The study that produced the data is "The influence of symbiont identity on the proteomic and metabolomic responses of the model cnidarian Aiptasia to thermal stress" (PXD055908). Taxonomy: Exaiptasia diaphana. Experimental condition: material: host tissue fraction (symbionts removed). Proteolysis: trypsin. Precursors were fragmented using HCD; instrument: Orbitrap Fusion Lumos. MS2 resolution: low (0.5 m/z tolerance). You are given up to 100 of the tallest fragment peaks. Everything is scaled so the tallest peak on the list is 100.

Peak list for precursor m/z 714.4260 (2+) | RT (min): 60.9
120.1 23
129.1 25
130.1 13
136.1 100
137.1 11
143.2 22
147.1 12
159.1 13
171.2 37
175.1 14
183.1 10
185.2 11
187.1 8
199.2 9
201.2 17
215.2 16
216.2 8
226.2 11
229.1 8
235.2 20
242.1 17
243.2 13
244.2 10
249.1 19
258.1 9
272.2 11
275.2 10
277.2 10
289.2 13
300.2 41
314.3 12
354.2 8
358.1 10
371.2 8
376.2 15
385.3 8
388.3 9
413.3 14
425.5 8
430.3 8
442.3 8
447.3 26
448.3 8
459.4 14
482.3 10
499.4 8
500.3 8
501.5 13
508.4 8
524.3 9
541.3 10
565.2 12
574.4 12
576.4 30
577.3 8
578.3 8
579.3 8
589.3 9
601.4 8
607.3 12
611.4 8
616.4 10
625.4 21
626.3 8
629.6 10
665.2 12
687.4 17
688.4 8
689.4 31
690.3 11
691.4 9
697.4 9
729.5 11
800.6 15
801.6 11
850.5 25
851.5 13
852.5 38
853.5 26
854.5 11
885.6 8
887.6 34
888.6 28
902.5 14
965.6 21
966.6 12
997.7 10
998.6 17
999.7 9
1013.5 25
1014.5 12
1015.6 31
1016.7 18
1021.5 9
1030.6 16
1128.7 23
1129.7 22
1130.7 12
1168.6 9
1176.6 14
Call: VAELQSLIDALKK (99%)
Calculated monoisotopic mass: 1426.8395 Da | Bonds covered: 11 of 12 | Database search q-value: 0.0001 | Neutral mass: 1426.837 Da | Order taken from the database: V1-A2
Assigned peaks: 300.2 [b(3)] | 171.2 [b(2)] | 887.6 [y(8)] | 1015.6 [y(9)] | 129.1 [y(1)-H2O] | 1128.7 [y(10)] | 143.2 [a(2)] | 1016.7 [y(9) M+1] | 687.4 [y(6)] | 998.6 [y(9)-NH3] | 800.6 [y(7)] | 413.3 [b(4)] | 459.4 [y(4)] | 574.4 [y(5)] | 147.1 [y(1)] | 272.2 [a(3)] | 629.6 [y(11)++] | 541.3 [b(5)] | 997.7 [y(9)-H2O] | 275.2 [y(2)] | 999.7 [y(9)-NH3 M+1] | 524.3 [b(5)-NH3] | 388.3 [y(3)] | 442.3 [y(4)-NH3] | 371.2 [y(3)-NH3] | 385.3 [a(4)] | 688.4 [y(6) M+1] | 508.4 [y(9)++] | 499.4 [y(9)-H2O++]